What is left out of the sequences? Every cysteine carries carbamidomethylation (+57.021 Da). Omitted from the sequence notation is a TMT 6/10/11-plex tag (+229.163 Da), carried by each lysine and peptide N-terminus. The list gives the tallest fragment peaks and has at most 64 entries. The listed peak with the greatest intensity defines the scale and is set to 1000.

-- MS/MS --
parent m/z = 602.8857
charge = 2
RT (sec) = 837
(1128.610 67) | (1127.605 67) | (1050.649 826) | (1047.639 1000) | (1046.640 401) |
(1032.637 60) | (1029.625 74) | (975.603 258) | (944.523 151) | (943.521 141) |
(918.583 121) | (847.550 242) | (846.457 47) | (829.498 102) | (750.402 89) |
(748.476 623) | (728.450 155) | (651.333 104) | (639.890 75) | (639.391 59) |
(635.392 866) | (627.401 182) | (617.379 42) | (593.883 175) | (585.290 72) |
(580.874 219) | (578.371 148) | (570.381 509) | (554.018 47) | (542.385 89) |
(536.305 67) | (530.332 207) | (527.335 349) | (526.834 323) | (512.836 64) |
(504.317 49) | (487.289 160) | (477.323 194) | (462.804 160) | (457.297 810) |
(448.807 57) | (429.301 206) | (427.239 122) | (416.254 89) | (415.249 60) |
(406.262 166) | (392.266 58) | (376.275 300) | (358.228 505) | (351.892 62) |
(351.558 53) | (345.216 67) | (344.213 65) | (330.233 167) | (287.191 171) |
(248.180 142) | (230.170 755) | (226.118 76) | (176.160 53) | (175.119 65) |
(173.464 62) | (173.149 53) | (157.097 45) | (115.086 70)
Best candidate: GAVIGTTK
Certainty: 99%
PTMs: only the fixed ones
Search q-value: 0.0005
Source protein: LSM2-LSM8 complex subunit LSM8 (LSM8, G0SEY1)
Species: Chaetomium thermophilum
Neutral mass: 1203.757 Da
Assigned peaks: y1 = 376.275; y2 = 477.323; y3 = 578.371; y4 = 635.392; y5 = 748.476; y6 = 847.550; y7 = 918.583; b1 = 287.191; b2 = 358.228; b3 = 457.297; b4 = 570.381; b5 = 627.401; b6 = 728.450; b7 = 829.498; y4-H2O = 617.379; a2 = 330.233; a3 = 429.301; a4 = 542.385; p-H2O²⁺ = 593.883; tag ion = 230.170

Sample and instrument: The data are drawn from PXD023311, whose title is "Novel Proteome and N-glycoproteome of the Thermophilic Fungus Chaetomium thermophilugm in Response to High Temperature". This sample is of Thermochaetoides thermophila origin. Recorded for this sample: strain: CGMCC 3.17990; material: mycelium; medium: CCM medium; time: 3 days growth; temperature: 30, 50 and 55 °C mixed in one TMT set; fraction: 18. enzyme=trypsin. Note that the data were acquired on Q Exactive Plus with HCD fragmentation.